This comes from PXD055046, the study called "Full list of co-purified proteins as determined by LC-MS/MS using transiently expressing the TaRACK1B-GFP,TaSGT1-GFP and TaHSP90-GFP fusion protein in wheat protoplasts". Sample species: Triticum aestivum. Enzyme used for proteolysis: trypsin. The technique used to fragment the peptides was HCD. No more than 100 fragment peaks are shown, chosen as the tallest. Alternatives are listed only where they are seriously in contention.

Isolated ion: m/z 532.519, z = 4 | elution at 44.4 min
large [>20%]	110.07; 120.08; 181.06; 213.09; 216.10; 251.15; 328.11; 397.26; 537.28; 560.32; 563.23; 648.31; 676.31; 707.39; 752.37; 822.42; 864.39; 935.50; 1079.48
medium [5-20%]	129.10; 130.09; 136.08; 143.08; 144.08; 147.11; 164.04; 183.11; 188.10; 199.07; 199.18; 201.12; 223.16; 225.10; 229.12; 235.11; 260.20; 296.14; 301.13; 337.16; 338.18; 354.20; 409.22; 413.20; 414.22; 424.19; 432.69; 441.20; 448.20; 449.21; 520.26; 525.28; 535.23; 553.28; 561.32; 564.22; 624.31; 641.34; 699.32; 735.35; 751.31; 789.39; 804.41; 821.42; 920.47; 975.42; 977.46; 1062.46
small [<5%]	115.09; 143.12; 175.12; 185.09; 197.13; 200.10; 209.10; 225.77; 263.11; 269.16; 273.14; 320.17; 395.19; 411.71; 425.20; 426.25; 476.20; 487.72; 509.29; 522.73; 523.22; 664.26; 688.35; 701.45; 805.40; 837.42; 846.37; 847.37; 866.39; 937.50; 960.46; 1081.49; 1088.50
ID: SQISHAQPDDLIDFYHLK
Assignment confidence: 0.90
Alternative assignments: -
PTMs: none | Share of listed intensity explained: 69% | Precursor neutral mass: 2126.047 Da | Order not fixed by the main ion series: S1-Q2, I3-H5, P8-D10
Fragment annotation:
147.11 → y1
260.20 → y2
397.26 → y3
560.32 → y4
707.39 → y5
354.20 → y5 2+
822.42 → y6
411.71 → y6 2+
935.50 → y7
688.35 → y11 2+
216.10 → b2
553.28 → b5
624.31 → b6
752.37 → b7
1079.48 → b10
129.10 → y1-H2O
130.09 → y1-NH3
804.41 → y6-H2O
199.07 → b2-NH3
735.35 → b7-NH3
1062.46 → b10-NH3
188.10 → a2
183.11 → int IS-H2O
185.09 → int PD-CO
200.10 → int AQ
201.12 → int IS
209.10 → int HA
213.09 → int PD
223.16 → int HL-CO
225.10 → int SH
229.12 → int DL
235.11 → int DF-CO
251.15 → int HL
263.11 → int DF
273.14 → int YH-CO
296.14 → int SHA
301.13 → int YH
320.17 → int ISH-H2O
328.11 → int PDD
337.16 → int HAQ
338.18 → int ISH
409.22 → int ISHA
414.22 → int YHL
424.19 → int SHAQ
441.20 → int PDDL
448.20 → int FYH
563.23 → int DFYH
110.07 → imm. H
120.08 → imm. F
136.08 → imm. Y